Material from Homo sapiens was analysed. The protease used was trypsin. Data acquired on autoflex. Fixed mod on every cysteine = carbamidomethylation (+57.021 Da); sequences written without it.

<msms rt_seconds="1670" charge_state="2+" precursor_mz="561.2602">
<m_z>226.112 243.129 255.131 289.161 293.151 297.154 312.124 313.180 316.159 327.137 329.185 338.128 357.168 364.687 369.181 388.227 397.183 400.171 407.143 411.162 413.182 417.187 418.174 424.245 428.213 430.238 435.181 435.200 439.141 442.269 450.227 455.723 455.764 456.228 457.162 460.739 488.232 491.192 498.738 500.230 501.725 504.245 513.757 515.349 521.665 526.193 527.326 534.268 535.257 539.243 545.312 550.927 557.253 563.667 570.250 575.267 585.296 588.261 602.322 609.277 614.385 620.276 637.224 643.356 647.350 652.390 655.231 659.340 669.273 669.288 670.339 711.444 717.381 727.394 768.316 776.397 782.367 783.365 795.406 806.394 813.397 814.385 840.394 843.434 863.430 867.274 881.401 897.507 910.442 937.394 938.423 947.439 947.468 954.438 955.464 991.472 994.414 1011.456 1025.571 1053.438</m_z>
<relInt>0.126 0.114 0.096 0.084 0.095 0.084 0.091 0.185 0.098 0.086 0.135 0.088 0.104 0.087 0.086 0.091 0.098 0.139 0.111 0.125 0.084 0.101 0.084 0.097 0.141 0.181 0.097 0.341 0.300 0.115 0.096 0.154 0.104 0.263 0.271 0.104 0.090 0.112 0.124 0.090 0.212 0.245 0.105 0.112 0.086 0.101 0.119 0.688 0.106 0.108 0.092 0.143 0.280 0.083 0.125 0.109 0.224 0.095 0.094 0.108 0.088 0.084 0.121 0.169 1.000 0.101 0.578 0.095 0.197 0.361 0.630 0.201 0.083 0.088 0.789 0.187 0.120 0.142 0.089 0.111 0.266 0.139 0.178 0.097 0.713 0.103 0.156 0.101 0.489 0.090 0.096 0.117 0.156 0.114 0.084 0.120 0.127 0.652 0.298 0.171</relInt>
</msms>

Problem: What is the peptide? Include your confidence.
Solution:
1) EESELVEMR, probability 0.99

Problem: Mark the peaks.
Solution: 647.350 y5 | 863.430 y7 | 534.268 y4 | 435.200 y3 | 457.162 b4-18 | 776.397 y6 | 570.250 b5-18 | 417.187 y3-18 | 588.261 b5 | 488.232 y8-17^2 | 418.174 y3-17

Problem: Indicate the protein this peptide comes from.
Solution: Fucose-1-phosphate guanylyltransferase (FPGT, O14772), residues 339 to 347.

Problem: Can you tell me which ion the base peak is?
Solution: For m/z 647.350, the assignment is y5: the last 5 residues (LVEMR), charge 1+.